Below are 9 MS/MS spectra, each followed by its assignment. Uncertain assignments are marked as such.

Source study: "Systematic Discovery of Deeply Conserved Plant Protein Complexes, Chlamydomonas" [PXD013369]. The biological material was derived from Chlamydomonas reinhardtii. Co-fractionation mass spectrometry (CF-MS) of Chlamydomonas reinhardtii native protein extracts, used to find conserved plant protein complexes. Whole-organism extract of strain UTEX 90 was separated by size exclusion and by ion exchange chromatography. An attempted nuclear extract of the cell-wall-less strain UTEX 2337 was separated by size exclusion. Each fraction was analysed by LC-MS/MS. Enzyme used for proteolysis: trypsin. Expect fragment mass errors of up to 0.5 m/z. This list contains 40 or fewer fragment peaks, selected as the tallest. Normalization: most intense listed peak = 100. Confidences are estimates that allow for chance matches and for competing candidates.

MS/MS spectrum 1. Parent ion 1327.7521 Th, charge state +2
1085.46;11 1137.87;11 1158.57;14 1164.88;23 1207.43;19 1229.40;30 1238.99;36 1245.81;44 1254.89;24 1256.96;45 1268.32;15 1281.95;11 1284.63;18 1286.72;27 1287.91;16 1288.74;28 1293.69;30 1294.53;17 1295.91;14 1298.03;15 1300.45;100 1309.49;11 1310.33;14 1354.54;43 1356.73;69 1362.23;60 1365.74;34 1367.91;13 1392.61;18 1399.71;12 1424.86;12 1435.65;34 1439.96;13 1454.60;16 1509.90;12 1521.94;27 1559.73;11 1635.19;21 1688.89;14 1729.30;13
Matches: no confident match
Observed mass: 2653.490 Da

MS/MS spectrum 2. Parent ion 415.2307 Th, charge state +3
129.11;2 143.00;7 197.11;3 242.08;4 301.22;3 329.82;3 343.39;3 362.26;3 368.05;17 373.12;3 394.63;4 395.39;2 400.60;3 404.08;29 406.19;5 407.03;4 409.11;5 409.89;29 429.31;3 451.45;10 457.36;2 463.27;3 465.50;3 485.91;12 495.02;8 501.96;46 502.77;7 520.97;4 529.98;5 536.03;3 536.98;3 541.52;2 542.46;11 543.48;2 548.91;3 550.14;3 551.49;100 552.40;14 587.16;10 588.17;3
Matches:
  AAVTALEEQRR, 65%
  another sequence or form, 35%
Observed mass: 1242.670 Da
Identified fragments: 143.00 b2, 242.08 b3, 368.05 y9^3, 451.45 y7^2, 501.96 y8^2, 542.46 y9-H2O^2, 551.49 y9^2, 587.16 y10^2

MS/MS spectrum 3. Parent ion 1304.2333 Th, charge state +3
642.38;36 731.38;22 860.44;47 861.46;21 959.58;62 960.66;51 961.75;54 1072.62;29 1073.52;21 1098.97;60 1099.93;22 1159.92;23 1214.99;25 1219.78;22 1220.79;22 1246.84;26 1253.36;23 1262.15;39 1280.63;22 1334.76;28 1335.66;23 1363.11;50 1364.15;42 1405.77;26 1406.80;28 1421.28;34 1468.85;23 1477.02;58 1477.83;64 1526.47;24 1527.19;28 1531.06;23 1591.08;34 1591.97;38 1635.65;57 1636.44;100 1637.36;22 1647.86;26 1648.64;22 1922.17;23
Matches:
  REEQVPIGEEDFDDLDDQDEMADFIVEGDESAPR, 60%
  another sequence or form, 40%
Observed mass: 3909.678 Da
Identified fragments: 642.38 b5, 731.38 y7, 860.44 y8, 861.46 y8 M+1, 959.58 y9, 1072.62 y10, 1073.52 y10 M+1, 1219.78 y11, 1253.36 b21^2, 1334.76 y12, 1335.66 y12 M+1, 1405.77 y13, 1406.80 y13 M+1, 1477.02 b25^2, 1526.47 b26^2, 1591.08 b27^2, 1635.65 y29^2, 1647.86 y15-H2O

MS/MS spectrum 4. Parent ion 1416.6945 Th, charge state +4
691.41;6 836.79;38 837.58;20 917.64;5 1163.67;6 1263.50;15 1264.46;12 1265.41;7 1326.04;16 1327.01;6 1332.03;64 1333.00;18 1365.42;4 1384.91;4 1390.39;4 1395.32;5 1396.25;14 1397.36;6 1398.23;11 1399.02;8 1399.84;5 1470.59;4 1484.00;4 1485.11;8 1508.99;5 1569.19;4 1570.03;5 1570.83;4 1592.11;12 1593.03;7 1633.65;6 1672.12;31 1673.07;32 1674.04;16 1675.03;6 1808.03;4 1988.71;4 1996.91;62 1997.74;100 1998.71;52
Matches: unidentified
Observed mass: 5662.749 Da

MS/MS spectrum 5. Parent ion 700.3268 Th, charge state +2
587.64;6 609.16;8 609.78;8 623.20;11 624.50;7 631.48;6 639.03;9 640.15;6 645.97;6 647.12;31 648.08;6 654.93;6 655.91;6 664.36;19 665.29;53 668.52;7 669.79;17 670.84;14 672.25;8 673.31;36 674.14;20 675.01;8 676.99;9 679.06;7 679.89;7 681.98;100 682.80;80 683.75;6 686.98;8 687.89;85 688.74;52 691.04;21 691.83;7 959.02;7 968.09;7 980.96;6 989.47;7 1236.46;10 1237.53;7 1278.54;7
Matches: none found
Observed mass: 1398.639 Da

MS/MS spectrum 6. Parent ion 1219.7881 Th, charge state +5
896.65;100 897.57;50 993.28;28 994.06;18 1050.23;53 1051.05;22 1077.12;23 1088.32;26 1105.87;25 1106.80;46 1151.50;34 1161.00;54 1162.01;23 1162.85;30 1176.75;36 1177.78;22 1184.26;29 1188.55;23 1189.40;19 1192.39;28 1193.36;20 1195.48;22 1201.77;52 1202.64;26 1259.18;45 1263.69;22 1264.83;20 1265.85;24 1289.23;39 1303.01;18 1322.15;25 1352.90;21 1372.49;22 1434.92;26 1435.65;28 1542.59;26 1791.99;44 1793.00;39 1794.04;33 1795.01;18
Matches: none found
Observed mass: 6093.904 Da

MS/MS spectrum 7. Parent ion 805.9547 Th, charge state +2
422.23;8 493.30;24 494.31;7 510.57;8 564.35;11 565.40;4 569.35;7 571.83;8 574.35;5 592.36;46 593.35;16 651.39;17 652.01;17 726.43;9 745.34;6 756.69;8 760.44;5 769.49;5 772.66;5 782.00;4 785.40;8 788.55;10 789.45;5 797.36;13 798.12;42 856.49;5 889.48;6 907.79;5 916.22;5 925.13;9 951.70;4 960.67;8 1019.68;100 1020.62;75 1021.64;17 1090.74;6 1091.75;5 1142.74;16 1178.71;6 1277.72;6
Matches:
  VPGGPLAPPVPAASGPAR, 60%
  another sequence or form, 40%
Observed mass: 1609.895 Da
Identified fragments: 493.30 a6, 510.57 y11^2, 564.35 a7, 574.35 b7-H2O, 592.36 b7, 593.35 b7 M+1, 726.43 y8, 756.69 y17^2, 797.36 prec-H2O^2, 1019.68 y11, 1020.62 y11 M+1, 1090.74 y12, 1091.75 y12 M+1

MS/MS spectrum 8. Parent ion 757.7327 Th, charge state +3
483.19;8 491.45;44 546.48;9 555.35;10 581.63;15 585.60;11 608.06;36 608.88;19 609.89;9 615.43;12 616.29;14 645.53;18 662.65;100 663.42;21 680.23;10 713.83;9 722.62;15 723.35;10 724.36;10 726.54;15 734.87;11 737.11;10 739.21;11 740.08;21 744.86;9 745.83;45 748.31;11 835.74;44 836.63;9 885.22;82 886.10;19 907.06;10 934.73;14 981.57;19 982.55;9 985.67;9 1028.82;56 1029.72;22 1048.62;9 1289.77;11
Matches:
  LTSTVVFAEGRQPPAQGAEPSK with an M+1 precursor, 90%
Modifications: none
Chemical formula: C99H160N28O33
Observed mass: 2270.176 Da (M+1 peak)
Identified fragments: 491.45 y10^2, 546.48 y11-H2O^2, 555.35 y11^2, 581.63 b11^2, 645.53 b12^2, 726.54 y14^2, 748.31 b7, 835.74 y16^2, 885.22 y17^2, 934.73 y18^2, 981.57 y10, 982.55 y10 M+1, 1028.82 y20^2, 1289.77 b12

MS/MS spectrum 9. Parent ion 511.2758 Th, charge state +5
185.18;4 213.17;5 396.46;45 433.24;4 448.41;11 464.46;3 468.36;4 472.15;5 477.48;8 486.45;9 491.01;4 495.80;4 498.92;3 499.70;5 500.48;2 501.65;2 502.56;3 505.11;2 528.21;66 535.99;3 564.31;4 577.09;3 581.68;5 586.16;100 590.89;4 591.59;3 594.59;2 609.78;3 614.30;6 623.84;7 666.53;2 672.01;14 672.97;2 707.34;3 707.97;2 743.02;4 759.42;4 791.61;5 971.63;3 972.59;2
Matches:
  VLSLRPASFPAAPPQHAATEHQAR, 90%
Modifications: none
Chemical formula: C113H178N36O32
Precursor mass error: +0.7 ppm
Observed mass: 2551.343 Da
Identified fragments: 185.18 a2, 213.17 b2, 448.41 y12^3, 477.48 b9-H2O^2, 486.45 b9^2, 528.21 y15^3, 666.53 b6, 672.01 y12^2, 707.34 y13^2, 743.02 y14^2, 791.61 y15^2, 971.63 b9, 972.59 b9 M+1